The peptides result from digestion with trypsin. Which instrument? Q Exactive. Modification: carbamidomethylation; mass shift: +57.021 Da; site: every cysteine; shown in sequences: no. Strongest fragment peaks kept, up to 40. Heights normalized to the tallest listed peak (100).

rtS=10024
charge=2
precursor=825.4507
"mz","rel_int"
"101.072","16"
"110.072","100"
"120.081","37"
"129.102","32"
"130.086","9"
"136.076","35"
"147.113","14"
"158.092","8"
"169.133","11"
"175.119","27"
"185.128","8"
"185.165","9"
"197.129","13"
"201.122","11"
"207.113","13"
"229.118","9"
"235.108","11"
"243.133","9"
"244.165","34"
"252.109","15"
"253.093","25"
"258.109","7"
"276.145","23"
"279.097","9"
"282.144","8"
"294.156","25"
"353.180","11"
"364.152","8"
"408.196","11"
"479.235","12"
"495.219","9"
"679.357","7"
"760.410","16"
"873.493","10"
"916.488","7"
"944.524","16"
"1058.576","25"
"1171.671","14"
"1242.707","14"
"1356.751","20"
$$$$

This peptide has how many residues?
A total of 16 residues.

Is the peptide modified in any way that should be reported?
No, none.

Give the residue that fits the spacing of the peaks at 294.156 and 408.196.
Measured gap 114.040 versus residue mass 114.043: a match to asparagine (N).

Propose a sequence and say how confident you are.
GVHNALNALAAMQLAR 0.99

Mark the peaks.
175.119 is y1 | 760.410 is y7 | 873.493 is y8 | 944.524 is y9 | 1058.576 is y10 | 1171.671 is y11 | 1242.707 is y12 | 1356.751 is y13 | 294.156 is b3 | 408.196 is b4 | 479.235 is b5 | 158.092 is y1-NH3 | 276.145 is b3-H2O | 129.102 is a2 | 185.128 is AL internal | 252.109 is HN internal | 101.072 is imm Q | 110.072 is imm H